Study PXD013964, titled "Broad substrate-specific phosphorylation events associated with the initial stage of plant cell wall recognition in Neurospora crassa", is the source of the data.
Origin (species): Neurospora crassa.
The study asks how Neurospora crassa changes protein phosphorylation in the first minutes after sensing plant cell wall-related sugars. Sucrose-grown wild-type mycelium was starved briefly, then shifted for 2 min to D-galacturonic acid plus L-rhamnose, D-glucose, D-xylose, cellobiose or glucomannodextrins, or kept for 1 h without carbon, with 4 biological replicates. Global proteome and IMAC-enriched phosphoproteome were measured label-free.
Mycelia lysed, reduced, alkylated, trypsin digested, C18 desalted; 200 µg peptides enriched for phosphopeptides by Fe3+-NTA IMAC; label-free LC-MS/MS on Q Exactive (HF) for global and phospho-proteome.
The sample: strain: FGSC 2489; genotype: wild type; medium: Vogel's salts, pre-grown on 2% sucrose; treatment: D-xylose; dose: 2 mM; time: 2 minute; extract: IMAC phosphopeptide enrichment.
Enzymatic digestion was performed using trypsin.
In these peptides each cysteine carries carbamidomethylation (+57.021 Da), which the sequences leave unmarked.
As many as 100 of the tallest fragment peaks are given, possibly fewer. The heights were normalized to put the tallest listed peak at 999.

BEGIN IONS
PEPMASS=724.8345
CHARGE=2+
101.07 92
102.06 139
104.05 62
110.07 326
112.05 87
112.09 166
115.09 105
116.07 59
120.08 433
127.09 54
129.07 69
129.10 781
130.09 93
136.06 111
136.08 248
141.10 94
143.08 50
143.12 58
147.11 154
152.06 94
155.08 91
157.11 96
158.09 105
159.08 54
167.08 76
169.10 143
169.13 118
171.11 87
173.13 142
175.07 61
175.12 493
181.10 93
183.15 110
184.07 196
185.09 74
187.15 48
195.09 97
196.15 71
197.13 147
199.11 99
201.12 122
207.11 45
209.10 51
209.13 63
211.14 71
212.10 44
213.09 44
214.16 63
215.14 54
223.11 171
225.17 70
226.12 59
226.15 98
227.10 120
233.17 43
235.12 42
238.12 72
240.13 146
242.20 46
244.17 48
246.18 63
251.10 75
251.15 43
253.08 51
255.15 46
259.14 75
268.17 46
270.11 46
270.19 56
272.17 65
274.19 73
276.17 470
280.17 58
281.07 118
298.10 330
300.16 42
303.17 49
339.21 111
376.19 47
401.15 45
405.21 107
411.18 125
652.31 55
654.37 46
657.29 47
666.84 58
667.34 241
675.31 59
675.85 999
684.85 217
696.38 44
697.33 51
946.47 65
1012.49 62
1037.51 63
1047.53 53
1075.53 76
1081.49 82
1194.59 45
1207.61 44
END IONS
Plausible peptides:
1. RIS(ph)AMIYEETR (99%)
PTMs: phosphorylation on S3
Elemental formula: C58H98N17O22PS
Theoretical neutral mass: 1447.6531 Da
Precursor error: +1.0 ppm
Share of listed intensity explained: 31%
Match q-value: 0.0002
From protein: Histone H4 (hH4-1, P04914)
Organism: Neurospora crassa
Annotated peaks: 102.06 is immonium E, 104.05 is immonium M, 112.09 is immonium R-NH3, 136.08 is immonium Y, 157.11 is y1-H2O, 158.09 is y1-NH3, 175.12 is y1, 242.20 is a2, 259.14 is y2-NH3, 270.19 is b2, 276.17 is y2, 339.21 is b3-H3PO4, 405.21 is y3, 654.37 is b6-H3PO4, 675.85 is p-H3PO4++, 697.33 is y5, 946.47 is b8-H3PO4, 1012.49 is y8, 1075.53 is b9-H3PO4, 1081.49 is y9-H3PO4, 1194.59 is y10-H3PO4